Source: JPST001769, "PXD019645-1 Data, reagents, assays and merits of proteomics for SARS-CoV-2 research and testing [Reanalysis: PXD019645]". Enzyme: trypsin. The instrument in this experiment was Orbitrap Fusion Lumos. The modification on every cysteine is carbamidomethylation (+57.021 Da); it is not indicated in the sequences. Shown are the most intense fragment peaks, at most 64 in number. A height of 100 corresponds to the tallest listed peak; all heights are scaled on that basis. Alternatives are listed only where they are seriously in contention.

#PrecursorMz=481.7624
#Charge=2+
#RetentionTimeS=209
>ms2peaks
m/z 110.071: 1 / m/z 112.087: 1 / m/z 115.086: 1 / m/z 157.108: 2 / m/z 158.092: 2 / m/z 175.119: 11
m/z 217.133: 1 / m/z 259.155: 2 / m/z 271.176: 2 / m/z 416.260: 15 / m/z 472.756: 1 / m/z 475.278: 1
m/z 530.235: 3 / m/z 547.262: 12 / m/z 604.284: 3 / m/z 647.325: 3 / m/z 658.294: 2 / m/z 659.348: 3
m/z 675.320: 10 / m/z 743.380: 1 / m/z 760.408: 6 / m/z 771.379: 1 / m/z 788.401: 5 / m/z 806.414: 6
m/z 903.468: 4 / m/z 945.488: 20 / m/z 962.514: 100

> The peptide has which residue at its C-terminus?
Arginine, written R.

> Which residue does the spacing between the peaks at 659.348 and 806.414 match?
The residue matching the gap of 147.066 is phenylalanine (F), residue mass 147.068.

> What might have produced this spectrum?
RFQDGAIR
Confidence: 99%

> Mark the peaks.
Imm-R-NH3 112.09; y1-H2O 157.11; y1-NH3 158.09; y1 175.12; y2-NH3 271.18; y4 416.26; prec-H2O^2+ 472.76; b4-NH3 530.24; b4 547.26; b5 604.28; a6 647.33; b6-NH3 658.29; y6 659.35; b6 675.32; a7 760.41; b7-NH3 771.38; b7 788.40; y7 806.41; prec 962.51

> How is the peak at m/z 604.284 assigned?
The signal at m/z 604.284 is annotated b5: the first 5 residues (RFQDG), charge 1+.